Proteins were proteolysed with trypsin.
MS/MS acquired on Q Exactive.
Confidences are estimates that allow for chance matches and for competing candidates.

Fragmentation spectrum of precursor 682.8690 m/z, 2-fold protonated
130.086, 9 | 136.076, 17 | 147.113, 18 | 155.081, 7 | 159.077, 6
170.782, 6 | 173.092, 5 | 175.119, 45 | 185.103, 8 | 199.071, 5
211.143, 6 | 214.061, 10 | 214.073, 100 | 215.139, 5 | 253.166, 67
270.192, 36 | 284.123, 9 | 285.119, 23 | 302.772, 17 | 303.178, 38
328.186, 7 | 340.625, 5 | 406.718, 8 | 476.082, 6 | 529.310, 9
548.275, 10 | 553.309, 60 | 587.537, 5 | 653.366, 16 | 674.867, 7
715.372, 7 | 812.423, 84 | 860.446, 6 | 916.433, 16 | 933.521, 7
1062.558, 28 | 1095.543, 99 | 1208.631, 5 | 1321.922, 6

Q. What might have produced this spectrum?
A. IRPGEPPSVEAGR, 99%

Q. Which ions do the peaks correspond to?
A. [(175.12, "y(1)"), (303.18, "y(3)"), (715.37, "y(7)"), (812.42, "y(8)"), (406.72, "y(8)(2+)"), (1095.54, "y(11)"), (548.28, "y(11)(2+)"), (270.19, "b(2)"), (553.31, "b(5)"), (933.52, "b(9)"), (1062.56, "b(10)"), (253.17, "b(2)-17"), (155.08, "int. PG"), (284.12, "int. PGE")]

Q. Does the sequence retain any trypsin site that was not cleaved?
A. The peptide contains none.

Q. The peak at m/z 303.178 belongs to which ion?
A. You are looking at y(3) at m/z 303.178, which corresponds to the last 3 residues (AGR), charge 1+.

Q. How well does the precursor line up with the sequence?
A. Referenced to the computed m/z of 682.8677, the error is +1.9 ppm.

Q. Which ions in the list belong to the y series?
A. y1, y3, y7, y8 and y11.